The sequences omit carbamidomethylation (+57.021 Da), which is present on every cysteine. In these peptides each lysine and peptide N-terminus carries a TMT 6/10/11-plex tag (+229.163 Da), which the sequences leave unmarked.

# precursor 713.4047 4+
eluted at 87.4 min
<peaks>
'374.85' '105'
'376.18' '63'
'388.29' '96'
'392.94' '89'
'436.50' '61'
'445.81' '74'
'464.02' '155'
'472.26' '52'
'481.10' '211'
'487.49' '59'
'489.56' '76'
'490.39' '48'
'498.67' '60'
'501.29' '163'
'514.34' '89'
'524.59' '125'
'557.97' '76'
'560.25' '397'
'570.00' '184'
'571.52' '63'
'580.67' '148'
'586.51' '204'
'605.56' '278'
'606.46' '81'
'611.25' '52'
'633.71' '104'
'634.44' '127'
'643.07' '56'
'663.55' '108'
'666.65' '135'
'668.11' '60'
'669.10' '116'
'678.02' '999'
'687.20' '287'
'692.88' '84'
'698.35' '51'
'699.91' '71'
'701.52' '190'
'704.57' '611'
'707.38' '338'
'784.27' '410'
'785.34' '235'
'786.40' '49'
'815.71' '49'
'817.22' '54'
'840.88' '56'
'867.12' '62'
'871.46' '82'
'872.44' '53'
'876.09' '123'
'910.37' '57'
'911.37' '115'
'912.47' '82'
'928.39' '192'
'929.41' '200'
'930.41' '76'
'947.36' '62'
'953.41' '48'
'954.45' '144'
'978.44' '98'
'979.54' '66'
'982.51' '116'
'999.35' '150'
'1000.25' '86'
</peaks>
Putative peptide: SALPPPSLQTSEELGSTPTPVRK, firm, 99%
Molecular formula: C120[13C]8H214N30[15N]2O40 | Monoisotopic mass: 2849.5904 Da | Precursor mass error: -0.3 ppm | Organism: Mus musculus | Precursor neutral mass: 2849.590 Da | Stretches of unproven order: S1-A2, S7-E12, S16-T17, P18-R22
Peak labels:
- 376.18: y1+
- 388.29: b2+
- 464.02: y6++
- 501.29: b3+
- 514.34: y2-H2O+ or y7++
- 557.97: y8++
- 586.51: y9++
- 643.07: y10++
- 687.20: y17+++
- 707.38: y11++
- 784.27: b13++ or y20+++

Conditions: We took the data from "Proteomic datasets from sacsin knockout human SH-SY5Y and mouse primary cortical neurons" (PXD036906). In terms of species, the sample is from Mus musculus. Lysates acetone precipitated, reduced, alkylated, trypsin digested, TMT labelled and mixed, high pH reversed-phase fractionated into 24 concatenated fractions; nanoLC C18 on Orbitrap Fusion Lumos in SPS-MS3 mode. The protease here was trypsin. Fragmentation by CID. Fragment tolerance: 0.5 m/z.